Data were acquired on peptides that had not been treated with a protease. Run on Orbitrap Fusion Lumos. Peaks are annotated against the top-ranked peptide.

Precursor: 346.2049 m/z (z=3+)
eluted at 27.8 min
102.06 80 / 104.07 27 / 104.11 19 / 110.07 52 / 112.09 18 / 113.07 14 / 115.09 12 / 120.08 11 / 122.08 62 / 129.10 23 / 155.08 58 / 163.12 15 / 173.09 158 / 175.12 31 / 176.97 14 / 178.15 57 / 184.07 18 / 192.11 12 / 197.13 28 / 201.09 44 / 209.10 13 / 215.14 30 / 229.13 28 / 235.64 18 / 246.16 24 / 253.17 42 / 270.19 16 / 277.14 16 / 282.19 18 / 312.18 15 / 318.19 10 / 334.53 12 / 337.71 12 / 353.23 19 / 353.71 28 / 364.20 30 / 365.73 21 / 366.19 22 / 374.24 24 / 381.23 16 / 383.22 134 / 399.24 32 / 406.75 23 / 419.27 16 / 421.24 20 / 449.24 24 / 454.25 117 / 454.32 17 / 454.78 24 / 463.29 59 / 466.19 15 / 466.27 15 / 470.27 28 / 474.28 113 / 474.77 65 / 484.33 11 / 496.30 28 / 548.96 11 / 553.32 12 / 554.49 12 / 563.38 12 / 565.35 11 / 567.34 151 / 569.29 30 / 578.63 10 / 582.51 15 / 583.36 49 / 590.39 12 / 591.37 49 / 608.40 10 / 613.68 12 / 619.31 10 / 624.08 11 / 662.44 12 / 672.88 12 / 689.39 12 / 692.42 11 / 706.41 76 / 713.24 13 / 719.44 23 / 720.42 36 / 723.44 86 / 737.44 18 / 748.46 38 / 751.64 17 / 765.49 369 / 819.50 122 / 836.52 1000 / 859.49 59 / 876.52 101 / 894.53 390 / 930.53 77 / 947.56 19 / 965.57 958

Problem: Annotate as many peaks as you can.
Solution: y2 +RA 246.16, y3 +H 383.22, y3 2+ 192.11, y4 +A 454.25, y5 +L 567.34, y6 +R 723.44, y7 +L 836.52, y8 +E 965.57, b2 +AE 201.09, b4 +LR 470.27, b4 2+ 235.64, b5 +L 583.36, b8 +AHR 947.56, b8 2+ 474.28, y2-NH3 229.13, y3-NH3 366.19, y6-NH3 706.41, y6-NH3 2+ 353.71, y7-NH3 819.50, y8-NH3 2+ 474.77, b5-H2O 565.35, b8-NH3 930.53, a2 173.09, internal AH 209.10, internal LR 270.19, internal ELR-H2O 381.23, internal ELR 399.24, internal LRLA 454.32, immonium E 102.06, immonium H 110.07, immonium R-NH3 112.09

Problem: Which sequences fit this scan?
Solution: AELRLAHRA
Certainty: 99%
Lower-ranked matches: none

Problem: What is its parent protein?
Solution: TMF-regulated nuclear protein 1 (TRNP1, Q6NT89), residues 137 to 145.

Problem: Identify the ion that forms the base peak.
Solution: That peak, m/z 836.52, is y7: the last 7 residues (LRLAHRA), charge 1+.

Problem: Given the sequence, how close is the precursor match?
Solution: Taking 346.2052 as the calculated m/z, the error equals -0.9 ppm.